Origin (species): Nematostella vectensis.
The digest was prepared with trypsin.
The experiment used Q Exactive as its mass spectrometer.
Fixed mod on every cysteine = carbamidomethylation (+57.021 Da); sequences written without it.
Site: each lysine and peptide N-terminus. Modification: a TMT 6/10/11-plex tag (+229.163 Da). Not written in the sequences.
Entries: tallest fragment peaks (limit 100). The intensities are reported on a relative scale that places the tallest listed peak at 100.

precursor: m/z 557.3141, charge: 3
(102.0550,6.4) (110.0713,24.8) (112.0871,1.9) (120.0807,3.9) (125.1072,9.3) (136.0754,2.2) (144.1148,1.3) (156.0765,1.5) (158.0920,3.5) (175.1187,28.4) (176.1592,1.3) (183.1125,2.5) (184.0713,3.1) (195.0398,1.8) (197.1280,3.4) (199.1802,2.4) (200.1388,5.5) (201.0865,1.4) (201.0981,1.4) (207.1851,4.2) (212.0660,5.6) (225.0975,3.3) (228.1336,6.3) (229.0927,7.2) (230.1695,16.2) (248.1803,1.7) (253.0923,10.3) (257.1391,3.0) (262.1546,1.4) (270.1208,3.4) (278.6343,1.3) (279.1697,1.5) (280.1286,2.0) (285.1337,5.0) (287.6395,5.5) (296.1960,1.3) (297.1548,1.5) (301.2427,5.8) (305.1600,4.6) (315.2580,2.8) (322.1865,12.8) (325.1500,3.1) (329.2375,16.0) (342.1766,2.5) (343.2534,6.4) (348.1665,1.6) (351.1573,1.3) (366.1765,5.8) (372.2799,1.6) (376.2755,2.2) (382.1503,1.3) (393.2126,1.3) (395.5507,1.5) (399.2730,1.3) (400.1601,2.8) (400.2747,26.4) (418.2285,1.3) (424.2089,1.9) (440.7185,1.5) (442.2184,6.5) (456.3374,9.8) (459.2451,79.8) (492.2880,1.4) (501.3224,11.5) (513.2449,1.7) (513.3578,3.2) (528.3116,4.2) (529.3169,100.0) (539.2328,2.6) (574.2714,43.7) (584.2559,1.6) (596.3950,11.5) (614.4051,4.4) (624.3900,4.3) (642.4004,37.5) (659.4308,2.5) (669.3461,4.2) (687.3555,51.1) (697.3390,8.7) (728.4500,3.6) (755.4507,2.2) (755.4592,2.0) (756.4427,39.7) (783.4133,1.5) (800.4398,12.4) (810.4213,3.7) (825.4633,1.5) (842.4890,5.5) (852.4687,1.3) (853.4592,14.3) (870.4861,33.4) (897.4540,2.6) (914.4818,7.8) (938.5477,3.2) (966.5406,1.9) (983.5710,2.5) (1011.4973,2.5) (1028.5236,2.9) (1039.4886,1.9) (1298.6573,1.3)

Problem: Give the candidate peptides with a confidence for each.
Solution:
1. VAEINNLIDHFR 99%

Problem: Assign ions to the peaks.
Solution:
- b3+, 529.3169
- y3+, 459.2451
- y5+, 687.3555
- y4+, 574.2714
- b5+, 756.4427
- b4+, 642.4004
- b6+, 870.4861
- y1+, 175.1187
- b2+, 400.2747
- immonium H, 110.0713
- intact tag, 230.1695
- b1+, 329.2375
- b6-NH3+, 853.4592
- y2+, 322.1865
- y6+, 800.4398
- a3+, 501.3224
- internal DH, 253.0923
- y7+, 914.4818
- internal NN, 229.0927
- y3-NH3+, 442.2184
- immonium E, 102.0550
- internal IN, 228.1336
- a1+, 301.2427
- internal IDH, 366.1765
- y4++, 287.6395
- a6+, 842.4890
- internal IN-CO, 200.1388
- internal HF, 285.1337
- y2-NH3+, 305.1600
- a4+, 614.4051
- b4-H2O+, 624.3900
- y5-H2O+, 669.3461
- immonium F, 120.0807
- a5+, 728.4500
- y1-NH3+, 158.0920
- internal DH-CO, 225.0975
- internal HF-CO, 257.1391
- y8+, 1028.5236
- internal DHF, 400.1601
- y7-NH3+, 897.4540
- b7+, 983.5710
- internal INN, 342.1766
- y8-NH3+, 1011.4973
- b7-NH3+, 966.5406
- immonium R-NH3, 112.0871
- internal IDHF, 513.2449
- a2+, 372.2799
- y6-NH3+, 783.4133
- internal AE, 201.0865
- internal NN-CO, 201.0981
- b6-H2O+, 852.4687
- y4-H2O++, 278.6343